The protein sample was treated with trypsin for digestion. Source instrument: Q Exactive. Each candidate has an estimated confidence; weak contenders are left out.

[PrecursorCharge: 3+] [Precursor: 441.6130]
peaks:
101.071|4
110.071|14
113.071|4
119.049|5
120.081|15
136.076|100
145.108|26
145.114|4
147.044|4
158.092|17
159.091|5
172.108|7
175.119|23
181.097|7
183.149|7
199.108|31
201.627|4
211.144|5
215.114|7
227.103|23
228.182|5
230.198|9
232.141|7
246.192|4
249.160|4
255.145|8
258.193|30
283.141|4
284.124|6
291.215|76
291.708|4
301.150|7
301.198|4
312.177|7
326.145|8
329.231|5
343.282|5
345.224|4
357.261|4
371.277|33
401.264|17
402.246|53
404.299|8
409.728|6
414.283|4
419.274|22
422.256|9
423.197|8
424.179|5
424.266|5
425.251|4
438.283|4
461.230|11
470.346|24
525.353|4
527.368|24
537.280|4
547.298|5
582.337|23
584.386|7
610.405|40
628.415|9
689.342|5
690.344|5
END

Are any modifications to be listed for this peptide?
Yes, the following: an iTRAQ 4-plex tag on the N-terminus and an iTRAQ 4-plex tag on K9.

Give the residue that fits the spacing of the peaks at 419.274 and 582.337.
Spacing 163.063 -> tyrosine (Y), residue mass 163.063.

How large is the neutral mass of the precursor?
It is 1321.817 Da, since (m/z − 1.00728) × 3 gives that value.

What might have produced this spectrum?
{"[iTRAQ4plex]-LLVGTLYQK[iTRAQ4plex]": 0.99}

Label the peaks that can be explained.
101.071 imm Q | 136.076 imm Y | 145.108 cleaved tag | 201.627 y2-17(2+) | 230.198 a1 | 258.193 b1 | 291.215 y1 | 343.282 a2 | 371.277 b2 | 401.264 y2-18 | 402.246 y2-17 | 419.274 y2 | 470.346 b3 | 527.368 b4 | 582.337 y3 | 610.405 b5-18 | 628.415 b5

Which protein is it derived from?
Serum paraoxonase/arylesterase 2 (Pon2, Q62086), residues 340 to 348.